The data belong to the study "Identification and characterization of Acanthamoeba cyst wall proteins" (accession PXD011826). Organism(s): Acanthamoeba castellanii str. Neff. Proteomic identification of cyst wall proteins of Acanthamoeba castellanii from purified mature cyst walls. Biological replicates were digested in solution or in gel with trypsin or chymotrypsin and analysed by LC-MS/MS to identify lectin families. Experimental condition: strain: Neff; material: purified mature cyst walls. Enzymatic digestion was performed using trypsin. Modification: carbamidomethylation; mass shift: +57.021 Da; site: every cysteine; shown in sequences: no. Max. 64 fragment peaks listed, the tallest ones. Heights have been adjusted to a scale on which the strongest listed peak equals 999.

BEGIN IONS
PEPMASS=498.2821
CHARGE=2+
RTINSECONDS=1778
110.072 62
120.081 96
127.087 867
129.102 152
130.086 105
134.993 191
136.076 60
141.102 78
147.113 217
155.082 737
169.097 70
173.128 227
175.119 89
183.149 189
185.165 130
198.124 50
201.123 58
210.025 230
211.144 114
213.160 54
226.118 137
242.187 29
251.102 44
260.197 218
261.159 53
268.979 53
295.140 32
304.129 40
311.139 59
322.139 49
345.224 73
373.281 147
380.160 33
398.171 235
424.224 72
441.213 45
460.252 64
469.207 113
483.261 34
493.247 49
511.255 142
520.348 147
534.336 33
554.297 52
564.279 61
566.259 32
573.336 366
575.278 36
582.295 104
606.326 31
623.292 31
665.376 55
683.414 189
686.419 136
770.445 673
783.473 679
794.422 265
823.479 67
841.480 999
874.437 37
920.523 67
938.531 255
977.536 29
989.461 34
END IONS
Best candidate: GPASYFLLK
Confidence: near certain
Modifications: none
Formula: C49H74N10O12
Share of listed intensity explained: 63%
Cleavages seen: 8 of 8
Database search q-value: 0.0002
Protein: Uncharacterized protein (ACA1_164670, L8GRR4)
Protein positions: 124-132
Observed mass: 994.550 Da
Residues the ladder does not order: none
Explained peaks: 120.081 is imm F; 127.087 is a2; 129.102 is y1-H2O; 130.086 is y1-NH3; 136.076 is imm Y; 141.102 is internal-PA-CO; 147.113 is y1; 155.082 is b2; 169.097 is internal-PA; 198.124 is a3; 226.118 is b3; 242.187 is y2-H2O; 251.102 is internal-SY; 260.197 is y2; 261.159 is internal-FL; 295.140 is b4-H2O; 304.129 is internal-ASY-H2O; 311.139 is internal-YF; 322.139 is internal-ASY; 373.281 is y3; 380.160 is internal-SYF-H2O; 398.171 is internal-SYF; 424.224 is internal-YFL; 469.207 is internal-ASYF; 511.255 is internal-SYFL; 520.348 is y4; 566.259 is internal-PASYF; 683.414 is y5; 770.445 is y6; 841.480 is y7; 920.523 is y8-H2O; 938.531 is y8